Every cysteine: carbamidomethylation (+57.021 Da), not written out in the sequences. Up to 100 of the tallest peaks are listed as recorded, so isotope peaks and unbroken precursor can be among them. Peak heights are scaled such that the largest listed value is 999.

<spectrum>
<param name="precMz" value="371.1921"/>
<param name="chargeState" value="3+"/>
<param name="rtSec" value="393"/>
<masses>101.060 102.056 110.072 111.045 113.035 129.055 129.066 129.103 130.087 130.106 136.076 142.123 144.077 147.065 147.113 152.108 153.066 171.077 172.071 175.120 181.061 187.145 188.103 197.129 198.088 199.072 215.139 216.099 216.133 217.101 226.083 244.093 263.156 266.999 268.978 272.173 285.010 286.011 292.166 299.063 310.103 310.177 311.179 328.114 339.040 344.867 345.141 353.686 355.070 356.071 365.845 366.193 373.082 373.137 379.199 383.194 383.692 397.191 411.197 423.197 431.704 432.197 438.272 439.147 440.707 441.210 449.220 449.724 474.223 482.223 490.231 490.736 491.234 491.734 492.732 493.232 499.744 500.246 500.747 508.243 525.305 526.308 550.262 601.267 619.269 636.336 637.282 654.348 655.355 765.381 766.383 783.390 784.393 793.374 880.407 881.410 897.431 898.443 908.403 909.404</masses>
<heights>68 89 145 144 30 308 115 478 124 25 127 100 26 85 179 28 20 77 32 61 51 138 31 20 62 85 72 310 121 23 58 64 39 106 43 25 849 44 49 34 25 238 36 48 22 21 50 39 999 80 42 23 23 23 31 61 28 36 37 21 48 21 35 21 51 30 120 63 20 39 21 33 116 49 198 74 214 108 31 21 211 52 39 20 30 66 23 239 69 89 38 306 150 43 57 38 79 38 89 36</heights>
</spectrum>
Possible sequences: {"ITNEESKYK": "high, 99%"}
PTMs: none
Chemical formula: C48H78N12O18
Theoretical neutral mass: 1110.5557 Da
Share of listed intensity explained: 43%
Bonds covered: 8 of 8
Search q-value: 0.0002
Source protein: 40S ribosomal protein S4 (PF3D7_1105400, Q8IIU8)
Identified fragments: y(1)-H2O at 129.103 | y(6) at 783.390 | y(5) at 654.348 | y(2) at 310.177 | y(8)++ at 499.744 | y(4) at 525.305 | y(1) at 147.113 | y(6) isotope at 784.393 | a(2) at 187.145 | Y immonium at 136.076 | y(1)-NH3 at 130.087 | y(7)++ at 449.220 | y(8)-NH3++ at 491.234 | y(8)++ isotope at 500.246 | y(6)-H2O at 765.381 | E immonium at 102.056 | y(7) at 897.431 | b(2) at 215.139 | y(5) isotope at 655.355 | y(5)-H2O at 636.336 | y(7)++ isotope at 449.724 | y(6)-H2O++ at 383.194 | y(7)-NH3 at 880.407 | y(4) isotope at 526.308 | y(7)-NH3++ at 440.707 | internal-TNE at 345.141 | y(8)-NH3++ isotope at 491.734 | y(2)-H2O at 292.166 | y(4)++ at 263.156 | y(6)-H2O isotope at 766.383 | y(7)-NH3 isotope at 881.410 | y(2) isotope at 311.179 | y(3) at 438.272 | y(8)-H2O++ at 490.736 | internal-SKY at 379.199 | y(8)++ 2nd isotope at 500.747 | y(7)-NH3++ isotope at 441.210 | y(1)-H2O isotope at 130.106 | internal-NEE at 373.137 | internal-ESKY at 508.243 | b(2)-H2O at 197.129 | internal-EESK at 474.223

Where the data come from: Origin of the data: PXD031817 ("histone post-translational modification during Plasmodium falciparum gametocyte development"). The sample was obtained from Plasmodium falciparum 3D7. The protease used was trypsin. Data were collected on Q Exactive Plus.